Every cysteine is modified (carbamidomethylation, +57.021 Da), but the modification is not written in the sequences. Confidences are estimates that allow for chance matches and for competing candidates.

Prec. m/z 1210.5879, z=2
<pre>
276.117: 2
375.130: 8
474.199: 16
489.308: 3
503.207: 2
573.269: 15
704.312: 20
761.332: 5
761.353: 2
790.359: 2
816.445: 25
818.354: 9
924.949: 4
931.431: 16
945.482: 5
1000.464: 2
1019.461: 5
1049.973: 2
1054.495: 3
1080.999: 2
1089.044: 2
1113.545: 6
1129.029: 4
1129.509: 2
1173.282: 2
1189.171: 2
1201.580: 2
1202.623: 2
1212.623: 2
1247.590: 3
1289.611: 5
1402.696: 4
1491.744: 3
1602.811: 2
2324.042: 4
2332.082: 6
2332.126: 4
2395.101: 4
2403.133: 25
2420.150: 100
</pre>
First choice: DMQVVMGGLSLNTEEPTEQTIK (confidence 0.99)
Modifications: none; Theoretical neutral mass: 2419.1611 Da; Precursor error: +0.1 ppm; Bonds covered: 12 of 21; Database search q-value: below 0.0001; Protein: trypsin (habp2, A0A8D0D7H9); Residues the ladder does not order: D1-Q3, N12-E14, P16-E18, Q19-K22
Explained peaks: 2420.150 [precursor]; 816.445 [y7]; 704.312 [b6]; 474.199 [b4]; 931.431 [b9]; 573.269 [b5]; 818.354 [b8]; 375.130 [b3]; 1113.545 [b11-H2O]; 761.332 [b7]; 945.482 [y8]; 1289.611 [y11]; 1402.696 [y12]; 489.308 [y4]; 1201.580 [precursor-H2O^2]; 790.359 [a8]; 1602.811 [y14]; 1000.464 [b10-H2O]

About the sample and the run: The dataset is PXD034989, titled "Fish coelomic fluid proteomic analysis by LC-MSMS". Peptides were produced with trypsin as the protease. Spectra were acquired on timsTOF Pro.